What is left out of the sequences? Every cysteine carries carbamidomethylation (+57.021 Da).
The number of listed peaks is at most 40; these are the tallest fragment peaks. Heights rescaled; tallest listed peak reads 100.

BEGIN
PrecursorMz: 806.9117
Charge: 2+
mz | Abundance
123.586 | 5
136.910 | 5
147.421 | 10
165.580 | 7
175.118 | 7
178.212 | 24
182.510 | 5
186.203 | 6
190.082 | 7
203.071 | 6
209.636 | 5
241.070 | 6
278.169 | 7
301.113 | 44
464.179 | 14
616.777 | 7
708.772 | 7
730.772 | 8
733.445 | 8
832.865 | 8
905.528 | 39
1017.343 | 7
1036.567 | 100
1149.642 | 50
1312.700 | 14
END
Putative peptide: DGQYIMATGIYKPR
Confidence in the match: 0.90
Mods: none | Share of listed intensity explained: 68% | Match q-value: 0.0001 | Measured neutral mass: 1611.809 Da
Identified fragments: 175.118 y1; 733.445 y6; 905.528 y8; 1036.567 y9; 1149.642 y10; 1312.700 y11; 301.113 b3; 464.179 b4

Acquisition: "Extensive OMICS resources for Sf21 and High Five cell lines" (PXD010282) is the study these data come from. The study's record names Spodoptera frugiperda and Trichoplusia ni. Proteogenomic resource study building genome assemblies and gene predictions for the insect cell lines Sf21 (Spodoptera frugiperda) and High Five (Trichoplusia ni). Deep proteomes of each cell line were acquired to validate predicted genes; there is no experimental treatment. Recorded for this sample: strain: High Five; material: cells; extract: tryptic peptides, high pH reversed-phase prefractionated; method: MaxQuant Andromeda peak list, HCD FTMS. The protease here was trypsin. Multiply charged fragments may be listed at their singly charged m/z, since the data were charge-deconvoluted.